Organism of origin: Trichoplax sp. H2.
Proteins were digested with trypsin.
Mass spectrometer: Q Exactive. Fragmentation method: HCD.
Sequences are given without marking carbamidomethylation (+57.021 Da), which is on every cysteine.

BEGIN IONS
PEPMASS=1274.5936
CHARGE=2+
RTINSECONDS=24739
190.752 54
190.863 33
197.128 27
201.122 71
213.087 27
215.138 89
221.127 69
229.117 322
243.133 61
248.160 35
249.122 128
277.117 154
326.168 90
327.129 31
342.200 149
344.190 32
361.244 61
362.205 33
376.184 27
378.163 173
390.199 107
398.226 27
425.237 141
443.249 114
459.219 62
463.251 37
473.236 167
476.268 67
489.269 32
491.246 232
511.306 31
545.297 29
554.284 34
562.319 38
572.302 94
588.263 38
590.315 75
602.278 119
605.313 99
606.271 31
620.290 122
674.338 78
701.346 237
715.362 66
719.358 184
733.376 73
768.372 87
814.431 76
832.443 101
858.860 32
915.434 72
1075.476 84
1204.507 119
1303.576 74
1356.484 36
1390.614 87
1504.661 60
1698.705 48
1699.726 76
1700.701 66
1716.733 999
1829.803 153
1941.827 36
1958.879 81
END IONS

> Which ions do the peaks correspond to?
ion	m/z
y2 +TK	248.16
y3 +L	361.24
y4 +D	476.27
y5 +E	605.31
y6 +Y	768.37
y7 +F	915.43
y8 +C	1075.48
y9 +E	1204.51
y10 +V	1303.58
y11 +S	1390.61
y12 +N	1504.66
y14 +PD	1716.73
y14++	858.86
y15 +L	1829.80
y16 +E	1958.88
b2 +VE	229.12
b3 +L	342.20
b4 +T	443.25
b5 +F	590.32
b6 +E	719.36
b7 +L	832.44
y14-H2O	1698.71
y14-NH3	1699.73
y16-NH3	1941.83
b4-H2O	425.24
b5-H2O	572.30
b6-H2O	701.35
b7-H2O	814.43
a2	201.12
a5	562.32
int(LT-H2O)	197.13
int(PD)	213.09
int(LT)	215.14
int(TF-CO)	221.13
int(EL)	243.13
int(TF)	249.12
int(FE)	277.12
int(LPD)	326.17
int(PDN)	327.13
int(LTF)	362.21
int(TFE)	378.16
int(FEL)	390.20
int(ELTF)	491.25

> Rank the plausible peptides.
{"VELTFELPDNSVECFYEDLTK": 0.99}